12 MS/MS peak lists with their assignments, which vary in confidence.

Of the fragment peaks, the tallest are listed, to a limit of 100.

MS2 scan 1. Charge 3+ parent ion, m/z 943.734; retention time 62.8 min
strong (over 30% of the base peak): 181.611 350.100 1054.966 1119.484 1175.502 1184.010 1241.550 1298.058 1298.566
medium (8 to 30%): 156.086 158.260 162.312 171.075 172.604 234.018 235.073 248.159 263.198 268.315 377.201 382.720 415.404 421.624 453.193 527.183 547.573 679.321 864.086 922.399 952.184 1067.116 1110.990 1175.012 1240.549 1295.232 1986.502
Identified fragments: 248.159 y2 +TK; 377.201 y3 +E; 679.321 y6 +TNS; 922.399 y8 +NE; 1054.966 y17++; 1119.484 y18++ +Q[Deamidated]; 1184.010 y19++ +E; 1240.549 y20++ +L; 1298.058 y21++ +D; 235.073 b2 +SM[Oxidation]; 350.100 b3 +D; 453.193 y8-NH3++; 1175.012 y19-H2O++; 1175.502 y19-NH3++; 171.075 b2-CH4SO; 1298.566 y21++ 13C
Candidate: SM[Oxidation]DLEQ[Deamidated]EC[Carbamidomethyl]EQLREELNETNSETK
Confidence: probable
Bond coverage: 9 of 22
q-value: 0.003
Neutral mass: 2828.180 Da
Residues whose order the peaks leave open: S1-M2, E7-L15, N16-E17, T18-S20, T22-K23

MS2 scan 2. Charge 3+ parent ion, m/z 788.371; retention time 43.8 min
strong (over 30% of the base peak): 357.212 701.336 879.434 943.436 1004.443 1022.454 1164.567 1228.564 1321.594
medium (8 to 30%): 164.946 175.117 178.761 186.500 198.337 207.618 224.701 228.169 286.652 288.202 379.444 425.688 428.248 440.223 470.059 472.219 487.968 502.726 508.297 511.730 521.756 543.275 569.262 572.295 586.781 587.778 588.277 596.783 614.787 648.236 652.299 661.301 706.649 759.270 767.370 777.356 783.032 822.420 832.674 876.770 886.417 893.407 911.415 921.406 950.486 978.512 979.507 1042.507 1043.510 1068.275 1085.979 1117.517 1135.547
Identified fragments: 175.117 y1 +R; 288.202 y2 +L; 572.295 y4 +HM[Oxidation]; 286.652 y4++; 701.336 y5 +E; 886.417 y7 +NA; 943.436 y8 +G; 472.219 y8++; 1042.507 y9 +V; 521.756 y9++; 1228.564 y11 +GE; 614.787 y11++; 228.169 b2 +KV; 357.212 b3 +E; 428.248 b4 +A; 543.275 b5 +D; 425.688 b7++ +C[Trioxidation]R; 921.406 b8 +A; 1022.454 b9 +T; 511.730 b9++; 596.783 b11++ +LG; 1321.594 b12 +E; 661.301 b12++; 508.297 y4-CH4SO; 822.420 y7-CH4SO; 879.434 y8-CH4SO; 440.223 y8-CH4SO++; 978.512 y9-CH4SO; 1164.567 y11-CH4SO; 1004.443 b9-H2O; 502.726 b9-H2O++; 1117.517 b10-H2O; 587.778 b11-H2O++; 652.299 b12-H2O++; 893.407 a8; 588.277 b11-H2O++ 13C; 979.507 y9-CH4SO 13C; 1043.510 y9 13C
Candidate: KVEADC[Trioxidation]RATLGEVGNAEHM[Oxidation]LR
Confidence: favoured
Other candidates: KVEADC[Trioxidation]RATLGEVGNAEH[Oxidation]MLR (outside chance)
The doubt is over which residue is modified.
Neutral mass: 2362.091 Da

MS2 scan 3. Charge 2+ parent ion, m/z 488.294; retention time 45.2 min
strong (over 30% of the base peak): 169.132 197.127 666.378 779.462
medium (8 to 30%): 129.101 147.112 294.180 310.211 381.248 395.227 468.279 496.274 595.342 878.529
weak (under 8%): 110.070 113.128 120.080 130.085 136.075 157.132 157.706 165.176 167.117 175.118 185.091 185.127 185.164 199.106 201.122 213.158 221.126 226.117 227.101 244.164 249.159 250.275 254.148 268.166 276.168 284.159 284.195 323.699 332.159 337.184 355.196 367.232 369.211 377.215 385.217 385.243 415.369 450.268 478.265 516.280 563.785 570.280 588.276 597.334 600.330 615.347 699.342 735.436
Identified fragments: 147.112 y1 +K; 294.180 y2 +F; 395.227 y3 +T; 496.274 y4 +T; 595.342 y5 +V; 666.378 y6 +A; 779.462 y7 +L; 878.529 y8 +V; 197.127 b2 +PV; 310.211 b3 +L; 381.248 b4 +A; 129.101 y1-H2O; 130.085 y1-NH3; 276.168 y2-H2O; 377.215 y3-H2O; 478.265 y4-H2O; 169.132 a2; 157.132 int LA-CO; 185.127 int LA; 185.164 int VL-CO; 201.122 int VT; 213.158 int VL; 284.195 int VLA; 385.243 int LAVT; 120.080 immonium F
Candidate: PVLAVTTFK
Confidence: secure
Bond coverage: 8 of 8
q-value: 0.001
Neutral mass: 974.573 Da
Cleavage: one end was not made by the enzyme
Residues whose order the peaks leave open: none

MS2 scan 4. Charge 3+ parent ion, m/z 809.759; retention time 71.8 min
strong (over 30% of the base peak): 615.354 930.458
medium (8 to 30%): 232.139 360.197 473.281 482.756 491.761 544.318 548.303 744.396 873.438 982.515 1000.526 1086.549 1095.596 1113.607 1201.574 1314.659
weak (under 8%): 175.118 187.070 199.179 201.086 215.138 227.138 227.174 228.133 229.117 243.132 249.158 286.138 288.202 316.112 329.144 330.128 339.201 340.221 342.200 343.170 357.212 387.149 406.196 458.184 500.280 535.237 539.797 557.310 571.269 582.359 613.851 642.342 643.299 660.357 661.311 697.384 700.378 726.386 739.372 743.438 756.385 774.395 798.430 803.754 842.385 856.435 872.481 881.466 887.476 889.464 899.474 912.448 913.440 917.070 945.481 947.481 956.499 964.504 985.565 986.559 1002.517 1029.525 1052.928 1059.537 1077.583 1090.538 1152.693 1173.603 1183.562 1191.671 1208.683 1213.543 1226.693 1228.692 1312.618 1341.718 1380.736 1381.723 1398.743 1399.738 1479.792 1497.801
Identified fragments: 175.118 y1 +R; 232.139 y2 +G; 360.197 y3 +Q; 473.281 y4 +I; 544.318 y5 +A; 615.354 y6 +A; 744.396 y7 +E; 873.438 y8 +E; 930.458 y9 +G; 1029.525 y10 +V; 1086.549 y11 +G; 1201.574 y12 +D; 1314.659 y13 +I; 227.138 b2 +[Formyl]-VV; 340.221 b3 +I; 582.359 b5 +NK; 697.384 b6 +D; 798.430 b7 +T; 899.474 b8 +T; 1000.526 b9 +T; 1113.607 b10 +I; 557.310 b10++; 1226.693 b11 +I; 613.851 b11++; 1341.718 b12 +D; 1398.743 b13 +G; 1497.801 b14 +V; 343.170 y3-NH3; 726.386 y7-H2O; 912.448 y9-H2O; 913.440 y9-NH3; 1183.562 y12-H2O; 756.385 y15-NH3++; 881.466 b8-H2O; 982.515 b9-H2O; 491.761 b9-H2O++; 1095.596 b10-H2O; 548.303 b10-H2O++; 1208.683 b11-H2O; 1380.736 b13-H2O; 1381.723 b13-NH3; 1479.792 b14-H2O; 803.754 precursor-H2O+++; 187.070 int GE; 199.179 int II-CO; 201.086 int EA; 215.138 int TI; 227.174 int II; 228.133 int IN; 229.117 int ID; 286.138 int IDG; 316.112 int GEE; 329.144 int DGVG; 330.128 int EEA; 342.200 int IID; 387.149 int GEEA
Candidate: [Formyl]-VVINKDTTTIIDGVGEEAAIQGR
Confidence: probable
Bond coverage: 20 of 22
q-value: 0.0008
Neutral mass: 2426.255 Da
Residues whose order the peaks leave open: V1-V2, N4-K5

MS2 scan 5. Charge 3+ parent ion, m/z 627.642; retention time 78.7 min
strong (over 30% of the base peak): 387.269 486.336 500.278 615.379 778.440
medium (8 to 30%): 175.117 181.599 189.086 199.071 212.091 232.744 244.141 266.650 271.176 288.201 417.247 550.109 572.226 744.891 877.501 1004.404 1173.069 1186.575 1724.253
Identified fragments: 175.117 y1 +R; 288.201 y2 +L; 387.269 y3 +V; 486.336 y4 +V; 615.379 y5 +E; 778.440 y6 +Y; 877.501 y7 +V; 1004.404 b10; 271.176 y2-NH3; 744.891 y13-H2O++; 199.071 b2-H2O; 572.226 b6-H2O; 189.086 a2
Candidate: DTASSQLADDVYEVVLR
Confidence: probable
Bond coverage: 7 of 16
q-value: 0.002
Neutral mass: 1879.904 Da
Cleavage: one end was not made by the enzyme
Residues whose order the peaks leave open: D1-D10

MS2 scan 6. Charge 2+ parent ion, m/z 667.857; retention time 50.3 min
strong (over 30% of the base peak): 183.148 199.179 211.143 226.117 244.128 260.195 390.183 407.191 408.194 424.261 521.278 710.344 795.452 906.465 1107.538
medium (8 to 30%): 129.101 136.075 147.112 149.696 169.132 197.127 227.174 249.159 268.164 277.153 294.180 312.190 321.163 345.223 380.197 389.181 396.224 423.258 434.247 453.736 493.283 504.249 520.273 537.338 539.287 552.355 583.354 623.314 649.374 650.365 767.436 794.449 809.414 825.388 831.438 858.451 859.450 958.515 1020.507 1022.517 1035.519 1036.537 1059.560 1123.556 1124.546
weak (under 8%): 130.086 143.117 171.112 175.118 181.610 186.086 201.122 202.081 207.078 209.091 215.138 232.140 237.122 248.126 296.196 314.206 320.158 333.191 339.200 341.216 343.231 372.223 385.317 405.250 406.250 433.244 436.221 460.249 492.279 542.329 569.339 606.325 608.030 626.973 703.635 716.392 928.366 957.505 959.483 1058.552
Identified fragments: 175.118 y1 +R; 232.140 y2 +G; 345.223 y3 +L; 460.249 y4 +D; 623.314 y5 +Y; 710.344 y6 +S; 809.414 y7 +V; 906.465 y8 +P; 453.736 y8++; 1020.507 y9 +N; 1107.538 y10 +S; 227.174 b2 +LL; 314.206 b3 +S; 296.196 b3-H2O; 199.179 a2; 136.075 immonium Y
Candidate: LLSNPVSYDLGR as its M+1 isotope
Confidence: secure
Bond coverage: 10 of 11
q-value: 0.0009
Neutral mass: 1333.699 Da (M+1 peak)
Residues whose order the peaks leave open: none

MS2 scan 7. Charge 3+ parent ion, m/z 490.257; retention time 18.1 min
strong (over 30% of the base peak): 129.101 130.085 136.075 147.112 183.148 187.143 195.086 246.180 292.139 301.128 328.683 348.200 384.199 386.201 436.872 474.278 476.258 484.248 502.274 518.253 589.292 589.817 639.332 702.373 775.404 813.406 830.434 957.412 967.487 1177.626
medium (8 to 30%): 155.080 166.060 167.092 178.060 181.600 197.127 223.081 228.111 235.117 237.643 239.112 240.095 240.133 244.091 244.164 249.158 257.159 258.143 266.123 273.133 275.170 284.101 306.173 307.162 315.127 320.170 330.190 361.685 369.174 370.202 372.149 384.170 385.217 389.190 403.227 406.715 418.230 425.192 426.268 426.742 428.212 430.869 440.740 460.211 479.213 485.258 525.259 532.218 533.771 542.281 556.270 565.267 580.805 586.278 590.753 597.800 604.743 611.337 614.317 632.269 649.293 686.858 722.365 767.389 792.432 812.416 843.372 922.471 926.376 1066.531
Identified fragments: 147.112 y1 +K; 275.170 y2 +Q; 403.227 y3 +Q; 518.253 y4 +D; 589.292 y5 +A; 702.373 y6 +L; 830.434 y7 +Q; 967.487 y8 +H; 484.248 y8++; 1177.626 y10 +PI; 155.080 b2 +PG; 292.139 b3 +H; 389.190 b4 +P; 502.274 b5 +I; 639.332 b6 +H; 320.170 b6++; 767.389 b7 +Q; 384.199 b7++; 440.740 b8++ +L; 476.258 b9++ +A; 1066.531 b10 +D; 533.771 b10++; 597.800 b11++ +Q; 129.101 y1-H2O; 130.085 y1-NH3; 257.159 y2-H2O; 258.143 y2-NH3; 385.217 y3-H2O; 386.201 y3-NH3; 812.416 y7-H2O; 813.406 y7-NH3; 406.715 y7-H2O++; 580.805 y10-NH3++; 525.259 b10-NH3++; 474.278 a5; 611.337 a6; 167.092 int GH-CO; 195.086 int GH; 235.117 int HP; 244.091 int DQ; 266.123 int HQ; 315.127 int ADQ; 348.200 int HPI; 372.149 int DQQ; 428.212 int QLAD; 485.258 int HPIH
Candidate: PGHPIHQLADQQK
Confidence: secure
Bond coverage: 11 of 12
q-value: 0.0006
Neutral mass: 1467.749 Da
Cleavage: one end was not made by the enzyme
Residues whose order the peaks leave open: P1-G2

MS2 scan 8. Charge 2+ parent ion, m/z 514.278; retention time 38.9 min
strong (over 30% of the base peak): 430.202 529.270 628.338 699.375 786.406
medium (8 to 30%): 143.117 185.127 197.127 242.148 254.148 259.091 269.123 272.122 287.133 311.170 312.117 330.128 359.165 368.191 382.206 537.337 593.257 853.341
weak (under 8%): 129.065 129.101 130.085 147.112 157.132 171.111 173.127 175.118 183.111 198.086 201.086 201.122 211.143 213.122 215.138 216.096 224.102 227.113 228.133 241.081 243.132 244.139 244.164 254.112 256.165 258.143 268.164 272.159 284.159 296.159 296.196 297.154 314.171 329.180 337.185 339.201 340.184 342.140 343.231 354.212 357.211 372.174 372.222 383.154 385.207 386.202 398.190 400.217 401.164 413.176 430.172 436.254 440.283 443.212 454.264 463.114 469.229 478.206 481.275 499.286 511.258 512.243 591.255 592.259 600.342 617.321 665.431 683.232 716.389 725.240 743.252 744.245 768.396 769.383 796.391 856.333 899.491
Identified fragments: 175.118 y1 +R; 244.139 y2 +S[Dehydrated]; 359.165 y3 +D; 430.202 y4 +A; 529.270 y5 +V; 628.338 y6 +V; 699.375 y7 +A; 786.406 y8 +S; 899.491 y9 +L; 129.065 b2 +GA; 242.148 b3 +L; 329.180 b4 +S; 400.217 b5 +A; 499.286 b6 +V; 227.113 y2-NH3; 342.140 y3-NH3; 413.176 y4-NH3; 511.258 y5-H2O; 512.243 y5-NH3; 768.396 y8-H2O; 769.383 y8-NH3; 311.170 b4-H2O; 382.206 b5-H2O; 481.275 b6-H2O; 372.222 a5; 143.117 int AV-CO; 157.132 int AL-CO; 171.111 int AV; 173.127 int LS-CO; 183.111 int LS-H2O; 185.127 int AL; 201.122 int LS; 254.148 int ALS-H2O; 258.143 int SAV; 272.159 int ALS; 357.211 int SAVV; 385.207 int VVAD
Candidate: GALSAVVADS[Dehydrated]R
Confidence: probable
Bond coverage: 9 of 10
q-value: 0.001
Neutral mass: 1026.541 Da
Residues whose order the peaks leave open: G1-A2

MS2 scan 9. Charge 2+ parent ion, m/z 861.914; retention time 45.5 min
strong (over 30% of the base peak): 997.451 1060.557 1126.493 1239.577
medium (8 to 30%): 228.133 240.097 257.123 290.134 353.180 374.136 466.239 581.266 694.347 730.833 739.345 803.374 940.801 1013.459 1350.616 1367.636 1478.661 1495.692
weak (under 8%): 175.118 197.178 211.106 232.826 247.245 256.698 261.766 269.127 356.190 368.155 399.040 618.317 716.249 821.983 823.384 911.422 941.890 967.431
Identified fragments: -
Candidate: unassigned
Neutral mass: 1721.813 Da

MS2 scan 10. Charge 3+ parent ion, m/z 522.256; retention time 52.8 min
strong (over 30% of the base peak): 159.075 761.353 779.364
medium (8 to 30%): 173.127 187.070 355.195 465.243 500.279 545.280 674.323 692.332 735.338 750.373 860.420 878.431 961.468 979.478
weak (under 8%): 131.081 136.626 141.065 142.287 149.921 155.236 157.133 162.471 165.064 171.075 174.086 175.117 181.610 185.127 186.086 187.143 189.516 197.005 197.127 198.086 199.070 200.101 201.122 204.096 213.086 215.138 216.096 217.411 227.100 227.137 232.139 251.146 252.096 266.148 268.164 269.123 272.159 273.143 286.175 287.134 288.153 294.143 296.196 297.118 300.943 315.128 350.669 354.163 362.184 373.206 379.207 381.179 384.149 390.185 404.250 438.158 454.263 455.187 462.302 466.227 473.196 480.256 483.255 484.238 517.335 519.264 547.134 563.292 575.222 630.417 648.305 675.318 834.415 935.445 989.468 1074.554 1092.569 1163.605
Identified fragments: 175.117 y1 +R; 232.139 y2 +G; 379.207 y3 +F; 480.256 y4 +T; 563.292 y5 +T[Dehydrated]; 692.332 y6 +E; 779.364 y7 +S; 390.185 y7++; 878.431 y8 +V; 979.478 y9 +T; 1092.569 y10 +L; 1163.605 y11 +A; 187.070 b2 +DA; 315.128 b3 +Q; 473.196 b5 +SA; 362.184 y3-NH3; 545.280 y5-H2O; 273.143 y5-H2O++; 674.323 y6-H2O; 761.353 y7-H2O; 381.179 y7-H2O++; 860.420 y8-H2O; 961.468 y9-H2O; 1074.554 y10-H2O; 297.118 b3-H2O; 384.149 b4-H2O; 455.187 b5-H2O; 159.075 a2; 287.134 a3; 157.133 int AL-CO; 173.127 int TV-CO; 185.127 int AL; 187.143 int LT-CO; 197.127 int LT-H2O; 198.086 int QS-H2O; 200.101 int AQ; 201.122 int TV; 213.086 int ET[Dehydrated]; 215.138 int LT; 216.096 int QS; 268.164 int ALT-H2O; 272.159 int SAL; 286.175 int ALT; 288.153 int TVS; 373.206 int SALT
Candidate: DAQSALTVSET[Dehydrated]TFGR
Confidence: favoured
Other candidates: DAQSALTVSETT[Dehydrated]FGR (outside chance)
The doubt is over which residue is modified.
Neutral mass: 1563.746 Da

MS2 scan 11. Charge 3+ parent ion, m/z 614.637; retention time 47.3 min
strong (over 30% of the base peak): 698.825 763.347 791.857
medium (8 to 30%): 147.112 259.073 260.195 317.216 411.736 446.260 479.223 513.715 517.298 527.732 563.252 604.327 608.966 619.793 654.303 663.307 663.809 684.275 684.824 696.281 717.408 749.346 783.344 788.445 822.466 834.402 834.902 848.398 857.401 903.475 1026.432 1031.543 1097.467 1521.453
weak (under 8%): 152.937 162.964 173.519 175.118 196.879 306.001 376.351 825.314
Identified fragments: 147.112 y1 +K; 260.195 y2 +L; 317.216 y3 +G; 446.260 y4 +E; 517.298 y5 +A; 604.327 y6 +S; 717.408 y7 +L; 788.445 y8 +A; 903.475 y9 +D; 527.732 b9++; 563.252 b10++ +A; 619.793 b11++ +L; 663.307 b12++ +S; 698.825 b13++ +A; 763.347 b14++ +E; 791.857 b15++ +G; 848.398 b16++ +L; 654.303 b12-H2O++; 783.344 b15-NH3++; 608.966 precursor-NH3+++; 663.809 b12++ 13C
Candidate: M[Oxidation]AE[Dehydrated]RPEVQDALSAEGLK
Confidence: uncertain
Other candidates: M[Oxidation]AERPE[Dehydrated]VQDALSAEGLK (uncertain); M[Oxidation]AERPEVQD[Dehydrated]ALSAEGLK (outside chance)
The doubt is over which residue is modified.
Neutral mass: 1840.889 Da

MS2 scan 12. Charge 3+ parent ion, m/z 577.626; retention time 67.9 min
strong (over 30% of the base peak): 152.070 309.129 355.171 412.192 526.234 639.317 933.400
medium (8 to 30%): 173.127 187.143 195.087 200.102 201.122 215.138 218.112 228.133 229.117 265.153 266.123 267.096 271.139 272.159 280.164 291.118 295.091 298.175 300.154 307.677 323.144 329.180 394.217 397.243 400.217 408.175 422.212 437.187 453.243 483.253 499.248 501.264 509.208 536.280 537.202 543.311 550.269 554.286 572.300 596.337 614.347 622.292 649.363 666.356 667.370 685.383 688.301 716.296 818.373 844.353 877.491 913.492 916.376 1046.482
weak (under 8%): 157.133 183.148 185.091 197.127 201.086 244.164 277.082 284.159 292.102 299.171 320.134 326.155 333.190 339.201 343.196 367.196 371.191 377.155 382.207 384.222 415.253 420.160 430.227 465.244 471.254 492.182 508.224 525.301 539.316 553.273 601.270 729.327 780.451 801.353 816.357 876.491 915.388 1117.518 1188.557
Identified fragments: -
Candidate: no confident match
Neutral mass: 1729.856 Da

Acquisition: Enzymatic digestion was performed using trypsin. The spectra come from Orbitrap Fusion Lumos, and fragmentation was by HCD.